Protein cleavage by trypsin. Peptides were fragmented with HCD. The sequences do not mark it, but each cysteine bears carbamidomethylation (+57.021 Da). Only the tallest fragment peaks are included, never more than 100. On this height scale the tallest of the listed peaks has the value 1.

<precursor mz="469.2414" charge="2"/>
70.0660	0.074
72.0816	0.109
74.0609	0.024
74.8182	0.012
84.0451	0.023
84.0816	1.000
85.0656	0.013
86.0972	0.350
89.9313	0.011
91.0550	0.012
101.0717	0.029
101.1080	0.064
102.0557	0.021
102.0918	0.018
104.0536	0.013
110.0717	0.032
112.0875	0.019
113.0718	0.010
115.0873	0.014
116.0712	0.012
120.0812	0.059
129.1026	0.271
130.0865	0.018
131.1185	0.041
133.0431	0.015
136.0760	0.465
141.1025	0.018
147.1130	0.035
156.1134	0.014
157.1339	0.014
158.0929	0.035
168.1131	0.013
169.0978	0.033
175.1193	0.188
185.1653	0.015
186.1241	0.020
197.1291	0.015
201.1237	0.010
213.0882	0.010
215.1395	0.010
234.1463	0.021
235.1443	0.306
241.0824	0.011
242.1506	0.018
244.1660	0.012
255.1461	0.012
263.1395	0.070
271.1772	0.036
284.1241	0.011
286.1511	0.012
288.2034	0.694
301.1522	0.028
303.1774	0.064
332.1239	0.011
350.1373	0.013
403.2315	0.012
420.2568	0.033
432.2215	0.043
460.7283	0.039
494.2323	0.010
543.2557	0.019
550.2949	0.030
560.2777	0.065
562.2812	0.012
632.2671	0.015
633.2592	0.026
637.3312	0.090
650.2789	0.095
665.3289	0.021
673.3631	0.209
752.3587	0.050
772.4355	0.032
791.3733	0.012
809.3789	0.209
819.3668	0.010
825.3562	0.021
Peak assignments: 175.1193 y1; 288.2034 y2; 403.2315 y3; 550.2949 y4; 637.3312 y5; 752.3587 y6; 809.3789 y7; 186.1241 b2; 301.1522 b3; 650.2789 b6; 158.0929 y1-NH3; 271.1772 y2-NH3; 791.3733 y7-H2O; 168.1131 b2-H2O; 169.0978 b2-NH3; 284.1241 b3-NH3; 632.2671 b6-H2O; 101.1080 a1; 460.7283 precursor-NH3++; 332.1239 DSF-H2O internal; 350.1373 DSF internal; 84.0816 imm(K-NH3); 86.0972 imm(L/I); 112.0875 imm(R-NH3); 120.0812 imm(F)
Suggested sequence: KGDSFDIR
Confidence: 99%
Alternatives: -
Calculated mass: 936.4665 Da
Precursor mass error: +1.9 ppm
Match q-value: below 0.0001
Measured neutral mass: 936.468 Da
Residues the ladder does not order: none
Likely also present: YVLQEQR (2+, m/z 468.25): 263.1395 b2; 303.1774 y2; 432.2215 y3; 560.2777 y4; 673.3631 y5; 772.4355 y6